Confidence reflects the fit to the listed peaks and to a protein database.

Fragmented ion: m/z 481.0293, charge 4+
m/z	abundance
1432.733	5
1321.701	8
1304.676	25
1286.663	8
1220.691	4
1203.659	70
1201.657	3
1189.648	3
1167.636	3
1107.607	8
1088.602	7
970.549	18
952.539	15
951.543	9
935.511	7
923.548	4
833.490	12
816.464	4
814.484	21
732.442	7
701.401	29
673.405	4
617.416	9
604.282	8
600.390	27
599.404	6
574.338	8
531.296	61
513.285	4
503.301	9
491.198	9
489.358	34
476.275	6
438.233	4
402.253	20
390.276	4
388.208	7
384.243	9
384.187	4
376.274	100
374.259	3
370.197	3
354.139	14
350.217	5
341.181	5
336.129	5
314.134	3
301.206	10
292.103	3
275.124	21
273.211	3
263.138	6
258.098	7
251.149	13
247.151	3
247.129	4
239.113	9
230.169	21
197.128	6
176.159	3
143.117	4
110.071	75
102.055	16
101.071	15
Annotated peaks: 101.071 (Q immonium), 102.055 (E immonium), 110.071 (H immonium), 230.169 (intact tag), 239.113 (HT internal), 247.129 (HH-CO internal), 251.149 (LH internal), 273.211 (a1), 275.124 (HH internal), 301.206 (b1), 336.129 (HTD-H2O internal), 350.217 (VLH internal), 354.139 (HTD internal), 374.259 (a2), 376.274 (y1), 384.243 (b2-H2O), 388.208 (LHH internal), 402.253 (b2), 476.275 (b7++), 489.358 (y2), 491.198 (HHTD internal), 503.301 (a3), 513.285 (b3-H2O), 531.296 (b3), 599.404 (y3-H2O), 600.390 (y3-NH3), 617.416 (y3), 673.405 (a5), 701.401 (b5), 732.442 (y4), 814.484 (b6), 816.464 (y5-NH3), 833.490 (y5), 923.548 (a7), 951.543 (b7), 952.539 (y6-H2O), 970.549 (y6), 1088.602 (b8), 1107.607 (y7), 1189.648 (b9), 1203.659 (y8-NH3), 1220.691 (y8), 1286.663 (b10-H2O), 1304.676 (b10), 1432.733 (b11)
First choice: (+229.16)-ATEAVLHHTDQLK(+229.16)
Probability correct: 99%
Also possible: none close
Modified residues: a TMT 6/10/11-plex tag on the N-terminus and a TMT 6/10/11-plex tag on K13 | Elemental formula: C79[13C]8H143N21[15N]2O25 | Theoretical neutral mass: 1920.0835 Da | Share of listed intensity explained: 89% | Backbone bonds with an ion: 11 of 12 | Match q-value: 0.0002 | Species: Nematostella vectensis | Residues the ladder does not order: A4-V5

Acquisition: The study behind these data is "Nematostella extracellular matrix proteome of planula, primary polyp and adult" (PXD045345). Species of origin: Nematostella vectensis. The study defines the extracellular matrix proteome (matrisome) of the sea anemone Nematostella vectensis and how it changes across life stages. Decellularized mesoglea from planula larvae (3 dpf), primary polyps (10 dpf) and adults was analysed in biological triplicates by TMT9plex quantitative proteomics with high pH fractionation. Recorded for this sample: material: decellularized mesoglea (extracellular matrix). Enzyme: trypsin. The mass spectrometer was Q Exactive.